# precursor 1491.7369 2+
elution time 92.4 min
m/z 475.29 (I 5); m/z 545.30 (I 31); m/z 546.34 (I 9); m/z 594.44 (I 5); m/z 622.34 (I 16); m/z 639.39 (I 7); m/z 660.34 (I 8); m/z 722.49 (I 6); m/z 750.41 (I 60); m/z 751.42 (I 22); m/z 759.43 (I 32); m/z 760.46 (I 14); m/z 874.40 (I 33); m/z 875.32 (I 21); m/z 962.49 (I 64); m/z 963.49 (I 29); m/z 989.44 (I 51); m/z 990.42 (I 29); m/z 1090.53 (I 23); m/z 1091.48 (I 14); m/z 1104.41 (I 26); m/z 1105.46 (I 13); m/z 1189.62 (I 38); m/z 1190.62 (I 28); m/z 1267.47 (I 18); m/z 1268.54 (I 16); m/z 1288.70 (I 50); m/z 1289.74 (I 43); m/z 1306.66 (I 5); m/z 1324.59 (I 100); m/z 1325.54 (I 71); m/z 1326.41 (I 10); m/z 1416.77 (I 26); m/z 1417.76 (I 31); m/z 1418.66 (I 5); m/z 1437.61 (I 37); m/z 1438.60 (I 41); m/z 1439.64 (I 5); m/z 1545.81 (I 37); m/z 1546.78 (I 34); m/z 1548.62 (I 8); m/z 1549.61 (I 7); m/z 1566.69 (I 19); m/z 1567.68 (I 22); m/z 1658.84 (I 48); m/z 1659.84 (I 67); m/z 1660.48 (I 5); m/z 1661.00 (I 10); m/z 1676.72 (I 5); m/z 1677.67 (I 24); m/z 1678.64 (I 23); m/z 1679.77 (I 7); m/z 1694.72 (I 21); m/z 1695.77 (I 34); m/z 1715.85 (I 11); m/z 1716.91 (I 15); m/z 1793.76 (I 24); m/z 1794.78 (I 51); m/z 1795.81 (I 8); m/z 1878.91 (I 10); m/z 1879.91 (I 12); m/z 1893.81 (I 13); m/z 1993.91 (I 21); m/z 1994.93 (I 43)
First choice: [TMTpro]-LGFQPDQVVQEIGYDDDVDQELR
Certainty: 99%
Alternatives: none close
Mods: a TMTpro tag on the N-terminus; Elemental formula: C124[13C]7H201N31[15N]2O46; Cleavages seen: 17 of 22; Protein match: DUF3052 domain-containing protein (KY5_2446c, A0A291Q7R5); Location: 16-38; Organism: Streptomyces formicae; Order not fixed by the main ion series: L1-G2, P5-D6, Q20-R23
Peak assignments: 1324.59 is y11, 1325.54 is y11 13C, 962.49 is b6, 750.41 is b4, 989.44 is y8, 1288.70 is b9, 1658.84 is b12, 1289.74 is b9 13C, 1438.60 is y12 13C, 1189.62 is b8, 1545.81 is b11, 1437.61 is y12, 1546.78 is b11 13C, 874.40 is y7, 759.43 is y6, 545.30 is y4, 963.49 is b6 13C, 990.42 is y8 13C, 1190.62 is b8 13C, 1416.77 is b10, 1104.41 is y9, 1793.76 is y15, 1677.67 is y14-NH3, 1678.64 is y14-NH3 13C, 1090.53 is b7, 751.42 is b4 13C, 1567.68 is y13 13C, 875.32 is y7 13C, 1694.72 is y14, 1993.91 is b15, 1566.69 is y13, 1267.47 is y10, 622.34 is b3, 1268.54 is y10 13C, 760.46 is y6 13C, 1091.48 is b7 13C, 1105.46 is y9 13C, 1879.91 is b14 13C, 1715.85 is b13, 1878.91 is b14, 546.34 is y4 13C, 660.34 is y5, 1548.62 is y13-H2O, 722.49 is a4, 475.29 is b2, 1306.66 is y11-H2O, 1676.72 is y14-H2O, 594.44 is a3

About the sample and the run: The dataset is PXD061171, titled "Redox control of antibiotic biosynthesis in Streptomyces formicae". Sampled organism(s): Streptomyces formicae. Sample details: material: whole-cell biomass; medium: SFM agar; time: 5 days growth. Protease used: trypsin. Spectra were acquired by CID fragmentation; the instrument was Orbitrap Eclipse. Fragment m/z values are accurate only to about 0.5.